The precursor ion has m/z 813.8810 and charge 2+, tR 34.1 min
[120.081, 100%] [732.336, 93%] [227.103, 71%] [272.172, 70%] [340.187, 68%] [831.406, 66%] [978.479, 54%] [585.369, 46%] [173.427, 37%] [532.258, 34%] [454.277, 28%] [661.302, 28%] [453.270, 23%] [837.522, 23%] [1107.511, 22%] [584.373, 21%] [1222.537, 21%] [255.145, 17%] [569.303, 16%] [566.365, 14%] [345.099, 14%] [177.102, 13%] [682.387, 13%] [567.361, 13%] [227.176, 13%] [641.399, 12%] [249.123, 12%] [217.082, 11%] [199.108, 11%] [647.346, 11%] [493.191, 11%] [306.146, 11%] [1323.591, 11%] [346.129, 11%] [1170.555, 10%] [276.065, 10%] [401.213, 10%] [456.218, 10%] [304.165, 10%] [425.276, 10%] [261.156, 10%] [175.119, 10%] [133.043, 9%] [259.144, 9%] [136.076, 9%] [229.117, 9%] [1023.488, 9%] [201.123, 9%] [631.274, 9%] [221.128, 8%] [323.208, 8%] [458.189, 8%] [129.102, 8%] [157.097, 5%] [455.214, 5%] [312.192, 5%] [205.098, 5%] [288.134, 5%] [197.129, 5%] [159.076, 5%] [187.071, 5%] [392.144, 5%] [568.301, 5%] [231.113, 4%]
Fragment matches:
m/z 175.119: y(1) +R
m/z 272.172: y(2) +P
m/z 401.213: y(3) +E
m/z 532.258: y(4) +M
m/z 661.302: y(5) +E
m/z 732.336: y(6) +A
m/z 831.406: y(7) +V
m/z 978.479: y(8) +F
m/z 1107.511: y(9) +E
m/z 1222.537: y(10) +D
m/z 1323.591: y(11) +T
m/z 157.097: b(2) +VG
m/z 304.165: b(3) +F
m/z 255.145: y(2)-NH3
m/z 631.274: b(6)-H2O
m/z 129.102: a(2)
m/z 177.102: GF-CO internal
m/z 199.108: EP-CO internal
m/z 205.098: GF internal
m/z 217.082: TD internal
m/z 221.128: FT-CO internal
m/z 227.103: EP internal
m/z 231.113: FT-H2O internal
m/z 249.123: FT internal
m/z 288.134: GFT-H2O internal
m/z 306.146: GFT internal
m/z 392.144: DEF internal
m/z 493.191: FTDE internal
m/z 120.081: immonium F
Potential peptides:
  VGFTDEFVAEMEPR [firm, 99%]
Mods: none | Mass error: +4.8 ppm

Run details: The sample was obtained from Arabidopsis thaliana. RNA polymerase V was affinity purified from an Arabidopsis thaliana T87 cell line stably expressing FLAG-tagged NRPE1 and analysed by LC-MS/MS to confirm its subunit composition, supporting a cryo-EM structure of the Pol V elongation complex bound to KTF1. A single run was acquired. Experimental condition: strain: T87 cell line; material: cultured cells; genotype: stably expressing 3xFLAG-10xHis-NRPE1 and GFP; extract: anti-FLAG affinity purified Pol V complex; medium: JPL3 medium. Proteolysis was carried out with trypsin. MS2 spectra: HCD, acquired on Q Exactive.